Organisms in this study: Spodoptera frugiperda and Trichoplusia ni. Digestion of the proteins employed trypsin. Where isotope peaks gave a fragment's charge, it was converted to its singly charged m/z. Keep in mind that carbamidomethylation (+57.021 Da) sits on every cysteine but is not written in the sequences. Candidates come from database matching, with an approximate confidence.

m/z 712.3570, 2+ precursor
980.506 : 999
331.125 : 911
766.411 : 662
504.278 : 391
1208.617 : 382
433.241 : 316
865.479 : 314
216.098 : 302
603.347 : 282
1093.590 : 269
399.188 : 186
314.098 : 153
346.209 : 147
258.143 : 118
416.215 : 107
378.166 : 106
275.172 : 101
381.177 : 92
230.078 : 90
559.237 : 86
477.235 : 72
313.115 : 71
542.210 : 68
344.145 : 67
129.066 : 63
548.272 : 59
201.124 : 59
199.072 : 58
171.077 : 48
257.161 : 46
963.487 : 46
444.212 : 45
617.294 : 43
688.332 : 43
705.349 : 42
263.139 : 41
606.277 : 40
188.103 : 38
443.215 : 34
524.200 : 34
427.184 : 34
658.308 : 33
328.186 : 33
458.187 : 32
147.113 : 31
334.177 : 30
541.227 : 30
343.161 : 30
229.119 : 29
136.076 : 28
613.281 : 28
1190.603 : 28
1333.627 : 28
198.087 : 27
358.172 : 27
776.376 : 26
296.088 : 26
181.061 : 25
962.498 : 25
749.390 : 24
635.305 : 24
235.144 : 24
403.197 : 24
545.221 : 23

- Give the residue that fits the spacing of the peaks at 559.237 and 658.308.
  The separation is 99.071, consistent with valine (V) at residue mass 99.068.

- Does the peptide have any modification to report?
  No.

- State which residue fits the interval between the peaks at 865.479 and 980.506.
  With a residue mass of 115.027, aspartate (D) matches the gap of 115.027.

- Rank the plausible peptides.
  TNDIDVYVASAQK, 0.99

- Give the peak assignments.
  * 147.11 = y1
* 275.17 = y2
* 346.21 = y3
* 433.24 = y4
* 504.28 = y5
* 603.35 = y6
* 766.41 = y7
* 865.48 = y8
* 980.51 = y9
* 1093.59 = y10
* 1208.62 = y11
* 216.10 = b2
* 331.13 = b3
* 444.21 = b4
* 559.24 = b5
* 658.31 = b6
* 257.16 = y2-H2O
* 258.14 = y2-NH3
* 416.22 = y4-NH3
* 749.39 = y7-NH3
* 962.50 = y9-H2O
* 963.49 = y9-NH3
* 1190.60 = y11-H2O
* 198.09 = b2-H2O
* 199.07 = b2-NH3
* 313.12 = b3-H2O
* 314.10 = b3-NH3
* 427.18 = b4-NH3
* 541.23 = b5-H2O
* 542.21 = b5-NH3
* 188.10 = a2
* 201.12 = internal DI-CO
* 229.12 = internal DI
* 230.08 = internal ND
* 235.14 = internal VY-CO
* 263.14 = internal VY
* 328.19 = internal IDV
* 334.18 = internal YVA
* 343.16 = internal NDI
* 344.15 = internal DID
* 358.17 = internal ASAQ
* 378.17 = internal DVY
* 443.22 = internal DIDV
* 458.19 = internal NDID
* 477.24 = internal DVYV
* 136.08 = imm. Y

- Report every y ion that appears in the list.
  y1, y2, y3, y4, y5, y6, y7, y8, y9, y10 and y11.